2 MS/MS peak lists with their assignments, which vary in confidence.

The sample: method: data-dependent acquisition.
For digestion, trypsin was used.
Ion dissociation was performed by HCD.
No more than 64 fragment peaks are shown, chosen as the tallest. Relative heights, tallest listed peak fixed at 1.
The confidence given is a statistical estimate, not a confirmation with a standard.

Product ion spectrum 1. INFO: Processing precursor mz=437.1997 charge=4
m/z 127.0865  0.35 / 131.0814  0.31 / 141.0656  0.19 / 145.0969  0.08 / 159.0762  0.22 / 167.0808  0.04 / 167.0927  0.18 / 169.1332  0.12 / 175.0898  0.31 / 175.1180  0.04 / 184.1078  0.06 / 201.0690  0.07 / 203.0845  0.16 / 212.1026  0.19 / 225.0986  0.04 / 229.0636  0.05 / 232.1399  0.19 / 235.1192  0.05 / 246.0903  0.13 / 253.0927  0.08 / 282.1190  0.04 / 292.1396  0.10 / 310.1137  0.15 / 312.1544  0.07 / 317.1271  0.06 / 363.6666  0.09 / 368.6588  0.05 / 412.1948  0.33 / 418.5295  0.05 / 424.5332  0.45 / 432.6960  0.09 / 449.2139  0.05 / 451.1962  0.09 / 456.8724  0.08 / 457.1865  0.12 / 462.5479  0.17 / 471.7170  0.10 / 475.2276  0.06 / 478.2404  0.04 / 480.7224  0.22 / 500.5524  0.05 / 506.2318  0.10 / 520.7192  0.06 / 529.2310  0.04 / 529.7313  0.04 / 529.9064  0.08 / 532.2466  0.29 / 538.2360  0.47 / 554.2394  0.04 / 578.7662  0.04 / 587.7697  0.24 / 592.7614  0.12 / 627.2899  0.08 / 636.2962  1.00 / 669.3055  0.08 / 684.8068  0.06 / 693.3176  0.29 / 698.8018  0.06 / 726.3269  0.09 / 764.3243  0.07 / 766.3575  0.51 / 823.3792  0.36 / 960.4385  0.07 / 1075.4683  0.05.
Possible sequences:
- GTAMNPVDHPH(cam)GGGEGR: 65%
- GTAMNPVDHPHGGGE(cam)GR: 5%
The peaks do not settle the modification site.
Annotation for the first candidate:
ion	m/z
a2	131.0814
b2-H2O	141.0656
b2	159.0762
int(AM-CO)	175.0898
y1	175.1180
int(AM)	203.0845
b3-H2O	212.1026
int(DH-CO)	225.0986
y2	232.1399
int(HP)	235.1192
int(MN)	246.0903
int(DH)	253.0927
int(PH(cam))	292.1396
int(PVD)	312.1544
int(AMN)	317.1271
y7(2+)	363.6666
y8(2+)	412.1948
y12(3+)	424.5332
prec-H2O(4+)	432.6960
int(PVDH)	449.2139
b5-H2O	457.1865
y9-H2O(2+)	471.7170
y5	475.2276
y9(2+)	480.7224
y14(3+)	506.2318
y10-H2O(2+)	529.2310
y10-H2O(2+)+i	529.7313
y15(3+)	529.9064
y6	532.2466
y10(2+)	538.2360
b6-H2O	554.2394
y11-H2O(2+)	578.7662
y11(2+)	587.7697
y12(2+)	636.2962
y13-NH3(2+)	684.8068
y7	726.3269
y8	823.3792
y9	960.4385
y10	1075.4683

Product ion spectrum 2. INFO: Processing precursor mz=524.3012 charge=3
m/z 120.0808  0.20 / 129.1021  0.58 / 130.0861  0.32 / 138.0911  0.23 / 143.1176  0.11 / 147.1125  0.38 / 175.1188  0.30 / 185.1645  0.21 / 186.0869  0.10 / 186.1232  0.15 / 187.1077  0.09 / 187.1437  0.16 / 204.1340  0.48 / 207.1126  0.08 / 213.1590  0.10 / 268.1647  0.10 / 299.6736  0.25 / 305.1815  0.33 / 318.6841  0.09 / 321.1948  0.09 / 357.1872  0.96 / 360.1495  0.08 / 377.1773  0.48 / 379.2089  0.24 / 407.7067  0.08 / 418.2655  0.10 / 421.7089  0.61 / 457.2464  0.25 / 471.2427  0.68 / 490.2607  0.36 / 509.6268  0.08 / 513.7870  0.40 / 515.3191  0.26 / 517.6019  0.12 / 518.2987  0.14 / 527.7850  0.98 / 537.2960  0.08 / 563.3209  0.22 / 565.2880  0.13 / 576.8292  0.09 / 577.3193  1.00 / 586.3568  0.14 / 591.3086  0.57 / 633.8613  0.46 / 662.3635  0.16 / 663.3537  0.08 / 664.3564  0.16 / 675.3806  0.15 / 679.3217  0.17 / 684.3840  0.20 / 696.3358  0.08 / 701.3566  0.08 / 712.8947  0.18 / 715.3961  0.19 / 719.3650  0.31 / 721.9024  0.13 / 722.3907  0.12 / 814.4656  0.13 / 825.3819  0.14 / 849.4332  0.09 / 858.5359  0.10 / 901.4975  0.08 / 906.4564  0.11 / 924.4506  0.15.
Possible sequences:
- (cam)-IRRDDEVIVLTGK: 50%
- IRRD(cam)DEVIVLTGK: 10%
The peaks do not settle the modification site.
Annotation for the first candidate:
ion	m/z
y1-H2O	129.1021
y1-NH3	130.0861
a1	143.1176
y1	147.1125
int(VI-CO)	185.1645
y2-H2O	186.1232
y2-NH3	187.1077
y2	204.1340
int(VI)	213.1590
b4(2+)	299.6736
y3	305.1815
b5(2+)	357.1872
y4	418.2655
b6(2+)	421.7089
b7(2+)	471.2427
prec-H2O(3+)	518.2987
b8(2+)	527.7850
b9(2+)	577.3193
b10(2+)	633.8613
b11-H2O(2+)	675.3806
b11(2+)	684.3840
b5-NH3	696.3358
b12(2+)	712.8947
b6-NH3	825.3819
y8	858.5359
b7-NH3	924.4506